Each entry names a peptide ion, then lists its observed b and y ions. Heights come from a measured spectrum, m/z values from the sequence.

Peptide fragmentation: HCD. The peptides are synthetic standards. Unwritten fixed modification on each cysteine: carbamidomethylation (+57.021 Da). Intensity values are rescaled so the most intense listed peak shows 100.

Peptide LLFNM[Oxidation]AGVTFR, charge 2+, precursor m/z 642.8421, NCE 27
175.119 11 y1
227.175 86 b2
322.187 14 y2
374.244 10 b3
399.202 12 y7²⁺
423.235 50 y3
456.224 25 y8²⁺
488.287 5 b4
522.303 11 y4
529.758 100 y9²⁺
579.325 80 y5
586.300 23 y10²⁺
635.322 7 b5
650.362 86 y6
706.359 3 b6
797.397 48 y7
862.449 2 b8
911.440 82 y8
1058.509 96 y9
1171.593 6 y10

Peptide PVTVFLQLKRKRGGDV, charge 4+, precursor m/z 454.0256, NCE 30
118.086 4 y1
197.128 18 b2
298.176 18 b3
386.235 2 y10³⁺
394.230 1 y7²⁺
397.245 27 b4
423.930 6 y11³⁺
458.278 11 y8²⁺
472.953 12 y12³⁺
505.975 6 y13³⁺
514.820 40 y9²⁺
539.658 20 y14³⁺
544.313 19 b5
566.005 2 b15³⁺
572.681 8 y15³⁺
578.849 95 y10²⁺
631.352 2 y6
635.391 54 y11²⁺
657.397 2 b6
708.925 100 y12²⁺
758.460 23 y13²⁺
808.983 15 y14²⁺

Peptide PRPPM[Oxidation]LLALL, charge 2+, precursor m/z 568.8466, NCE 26
132.102 10 y1
245.186 31 y2
254.161 22 b2
298.155 2 b5²⁺
316.223 4 y3
354.697 11 b6²⁺
411.239 30 b7²⁺
429.307 2 y4
446.757 100 b8²⁺
503.299 56 b9²⁺
595.302 7 b5
708.386 12 b6
821.470 23 b7
883.532 17 y8
892.507 86 b8
1005.591 25 b9

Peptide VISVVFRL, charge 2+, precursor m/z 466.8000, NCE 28
132.102 3 y1
213.160 17 b2
300.192 3 b3
435.271 4 y3
534.340 14 y4
633.408 8 y5
720.440 100 y6
833.524 6 y7

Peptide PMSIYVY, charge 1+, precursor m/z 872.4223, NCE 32
182.081 4 y1
229.101 31 b2
281.150 4 y2
316.133 100 b3
429.217 38 b4
592.280 31 b5
691.348 6 b6

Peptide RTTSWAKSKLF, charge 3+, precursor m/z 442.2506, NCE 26
166.086 100 y1
279.170 10 y2
311.700 9 y5²⁺
316.661 5 b5²⁺
347.218 15 y6²⁺
359.204 3 b3
416.227 10 b7²⁺
440.258 8 y7²⁺
446.236 35 b4
459.743 5 b8²⁺
494.297 20 y4
523.791 45 b9²⁺
580.333 80 b10²⁺
622.392 31 y5
632.315 30 b5
693.429 22 y6
703.352 26 b6
831.447 7 b7
918.479 4 b8

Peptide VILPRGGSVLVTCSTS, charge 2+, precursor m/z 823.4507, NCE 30
106.050 2 y1
207.098 13 y2
213.160 41 b2
294.130 6 y3
326.244 7 b3
440.274 17 b9²⁺
454.160 16 y4
496.816 25 b10²⁺
546.350 15 b11²⁺
555.208 23 y5
579.398 4 b5
596.874 18 b12²⁺
654.276 5 y6
660.832 2 y13²⁺
770.929 3 b15²⁺
780.473 12 b8
879.541 44 b9
992.625 81 b10
1091.693 100 b11
1192.741 45 b12
1320.658 25 y13
1352.772 14 b13
1433.742 8 y14
1439.804 7 b14

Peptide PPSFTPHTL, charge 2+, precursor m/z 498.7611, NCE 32
132.102 46 y1
195.113 14 b2
233.150 54 y2
282.145 6 b3
370.208 19 y3
382.690 100 b7²⁺
429.213 12 b4
433.214 66 b8²⁺
450.235 76 y8²⁺
467.261 97 y4
530.261 73 b5
568.309 12 y5
627.314 27 b6
715.377 16 y6
764.373 29 b7
802.409 42 y7
899.462 73 y8

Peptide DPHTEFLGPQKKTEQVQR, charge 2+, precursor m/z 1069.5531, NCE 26
175.119 1 y1
350.146 1 b3
530.305 1 y4
580.236 1 b5
727.305 2 b6
760.395 2 y6
840.389 3 b7
888.490 2 y7
894.984 4 y15²⁺
897.410 1 b8
963.513 33 y16²⁺
1012.040 100 y17²⁺
1241.696 2 y10
1298.718 4 y11

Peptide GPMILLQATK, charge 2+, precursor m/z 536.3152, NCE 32
147.113 10 y1
155.081 72 b2
248.160 14 y2
286.122 46 b3
319.198 22 y3
399.206 15 b4
447.256 21 y4
507.804 6 y9²⁺
512.290 5 b5
560.340 48 y5
673.424 100 y6
786.508 69 y7
917.549 40 y8

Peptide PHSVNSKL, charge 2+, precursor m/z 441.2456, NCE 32
132.102 9 y1
235.119 100 b2
260.197 14 y2
268.135 3 b5²⁺
322.151 9 b3
347.229 7 y3
375.698 9 b7²⁺
392.719 33 y7²⁺
421.219 4 b4
461.272 10 y4
535.262 15 b5
622.294 11 b6
647.372 30 y6
750.389 5 b7
784.431 17 y7